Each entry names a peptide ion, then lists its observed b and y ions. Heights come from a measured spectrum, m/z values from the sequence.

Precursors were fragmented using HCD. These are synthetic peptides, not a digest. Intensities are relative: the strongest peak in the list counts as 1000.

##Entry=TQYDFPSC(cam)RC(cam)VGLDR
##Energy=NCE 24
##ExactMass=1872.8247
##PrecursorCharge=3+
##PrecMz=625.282
质荷比       相对强度      归属
175.119   13        y1
202.119   16        y3^2+
230.114   262       b2
393.177   21        b3
438.229   3         y7^2+
460.251   7         y4
508.204   16        b4
561.761   8         y9^2+
610.287   175       y10^2+
655.272   11        b5
683.821   217       y11^2+
741.335   209       y12^2+
822.867   1000      y13^2+
886.896   14        y14^2+
$$$$

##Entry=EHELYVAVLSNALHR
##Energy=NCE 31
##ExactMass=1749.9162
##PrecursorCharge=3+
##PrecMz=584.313
质荷比       相对强度      归属
156.593   8         y2^2+
175.119   149       y1
213.135   7         y3^2+
248.653   16        y4^2+
267.109   211       b2
305.675   50        y5^2+
312.178   135       y2
336.653   5         b5^2+
349.191   141       y6^2+
386.187   45        b6^2+
396.151   126       b3
405.733   221       y7^2+
421.706   131       b7^2+
425.262   180       y3
455.267   72        y8^2+
471.240   68        b8^2+
490.785   62        y9^2+
496.299   182       y4
509.235   107       b4
527.782   20        b9^2+
540.320   38        y10^2+
571.298   18        b10^2+
610.342   336       y5
621.851   49        y11^2+
663.838   18        b12^2+
672.299   214       b5
678.393   39        y12^2+
697.374   1000      y6
742.915   83        y13^2+
771.367   247       b6
810.458   591       y7
842.404   492       b7
909.526   140       y8
941.473   233       b8
980.564   116       y9
1054.557  18        b9
1079.632  21        y10
1141.589  4         b10
1326.669  5         b12
$$$$

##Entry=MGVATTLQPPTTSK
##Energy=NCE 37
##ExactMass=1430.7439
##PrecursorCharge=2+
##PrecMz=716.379
质荷比       相对强度      归属
147.113   28        y1
189.069   244       b2
234.145   40        y2
288.138   189       b3
335.193   54        y3
359.175   20        b4
436.240   20        y4
436.248   20        y8^2+
533.293   148       y5
630.346   1000      y6
758.404   16        y7
871.488   22        y8
972.536   32        y9
1073.584  42        y10
1144.621  22        y11
$$$$

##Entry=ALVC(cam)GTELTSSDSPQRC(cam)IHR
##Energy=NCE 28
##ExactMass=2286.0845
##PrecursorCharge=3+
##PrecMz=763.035
质荷比       相对强度      归属
175.119   153       y1
185.128   419       b2
284.197   143       b3
444.228   17        b4
527.272   164       y8^2+
671.818   74        y11^2+
722.341   177       y12^2+
778.884   197       y13^2+
843.405   155       y14^2+
844.423   99        b8
893.929   186       y15^2+
922.439   909       y16^2+
1002.455  1000      y17^2+
1051.989  334       y18^2+
$$$$